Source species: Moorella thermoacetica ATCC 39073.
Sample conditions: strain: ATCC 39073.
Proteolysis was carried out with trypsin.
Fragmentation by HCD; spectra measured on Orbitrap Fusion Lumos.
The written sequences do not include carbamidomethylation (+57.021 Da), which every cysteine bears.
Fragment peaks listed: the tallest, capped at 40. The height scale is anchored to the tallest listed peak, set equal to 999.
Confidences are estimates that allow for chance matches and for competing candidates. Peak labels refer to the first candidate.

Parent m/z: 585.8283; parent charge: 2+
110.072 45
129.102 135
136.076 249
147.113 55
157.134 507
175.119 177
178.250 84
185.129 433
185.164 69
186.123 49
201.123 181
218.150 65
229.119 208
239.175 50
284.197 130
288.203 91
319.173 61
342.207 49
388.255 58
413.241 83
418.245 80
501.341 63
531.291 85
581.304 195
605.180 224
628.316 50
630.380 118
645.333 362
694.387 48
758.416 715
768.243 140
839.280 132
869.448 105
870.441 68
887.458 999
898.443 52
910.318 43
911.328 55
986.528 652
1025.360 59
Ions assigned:
175.119  y1 +R
288.203  y2 +L
531.291  y4 +NE
645.333  y5 +N
758.416  y6 +L
887.458  y7 +E
986.528  y8 +V
185.129  b2 +AL
284.197  b3 +V
413.241  b4 +E
869.448  y7-H2O
870.441  y7-NH3
157.134  a2
201.123  int. VE-CO
229.119  int. VE
What it could be:
- ALVELNNELR (prob. 99%)
Elemental formula: C50H87N15O17; Theoretical neutral mass: 1169.6404 Da; Precursor error: +1.4 ppm; Bond coverage: 7 of 9; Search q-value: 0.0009